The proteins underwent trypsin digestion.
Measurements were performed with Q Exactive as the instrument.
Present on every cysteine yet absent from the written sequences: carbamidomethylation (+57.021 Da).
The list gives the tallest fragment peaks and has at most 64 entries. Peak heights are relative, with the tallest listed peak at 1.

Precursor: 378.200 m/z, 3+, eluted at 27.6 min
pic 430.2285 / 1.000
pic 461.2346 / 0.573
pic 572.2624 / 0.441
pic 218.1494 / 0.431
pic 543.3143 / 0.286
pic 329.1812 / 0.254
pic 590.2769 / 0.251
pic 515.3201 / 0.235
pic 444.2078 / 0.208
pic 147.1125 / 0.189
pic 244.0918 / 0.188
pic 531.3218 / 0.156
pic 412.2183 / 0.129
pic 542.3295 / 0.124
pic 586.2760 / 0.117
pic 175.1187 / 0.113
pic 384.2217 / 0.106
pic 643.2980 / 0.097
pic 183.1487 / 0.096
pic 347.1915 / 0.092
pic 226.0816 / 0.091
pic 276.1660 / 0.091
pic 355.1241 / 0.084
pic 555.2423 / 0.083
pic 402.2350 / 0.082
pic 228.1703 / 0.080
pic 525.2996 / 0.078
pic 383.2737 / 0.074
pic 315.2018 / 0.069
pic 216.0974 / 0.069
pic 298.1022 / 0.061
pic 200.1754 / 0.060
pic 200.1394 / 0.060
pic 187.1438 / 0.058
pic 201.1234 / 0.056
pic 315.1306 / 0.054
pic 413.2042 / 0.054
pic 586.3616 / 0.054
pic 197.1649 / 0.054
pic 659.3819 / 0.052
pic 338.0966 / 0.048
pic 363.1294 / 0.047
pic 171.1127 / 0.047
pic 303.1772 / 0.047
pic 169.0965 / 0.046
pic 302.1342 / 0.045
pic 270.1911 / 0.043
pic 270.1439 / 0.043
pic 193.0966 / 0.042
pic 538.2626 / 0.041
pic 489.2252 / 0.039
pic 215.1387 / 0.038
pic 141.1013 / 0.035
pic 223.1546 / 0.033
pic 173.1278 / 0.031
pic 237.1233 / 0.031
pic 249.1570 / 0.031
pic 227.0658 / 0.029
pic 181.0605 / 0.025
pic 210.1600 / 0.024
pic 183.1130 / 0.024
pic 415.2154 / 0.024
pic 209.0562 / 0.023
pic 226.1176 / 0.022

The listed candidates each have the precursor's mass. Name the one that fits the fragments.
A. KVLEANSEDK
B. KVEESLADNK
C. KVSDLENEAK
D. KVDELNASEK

Which one? C, KVSDLENEAK.

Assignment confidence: 99%
Identified fragments: y1 (147.1125), y2-H2O (200.1394), a2 (200.1754), y2-NH3 (201.1234), b2-H2O (210.1600), internal EN-CO (216.0974), y2 (218.1494), internal EN-H2O (226.0816), b2 (228.1703), internal EN (244.0918), internal VSD (302.1342), internal NEA (315.1306), b3 (315.2018), y3-H2O (329.1812), y3 (347.1915), a4 (402.2350), b4-H2O (412.2183), b4-NH3 (413.2042), internal VSDL (415.2154), b4 (430.2285), y4-NH3 (444.2078), y4 (461.2346), a5 (515.3201), b5-H2O (525.2996), b5 (543.3143), y5-H2O (572.2624), y5 (590.2769)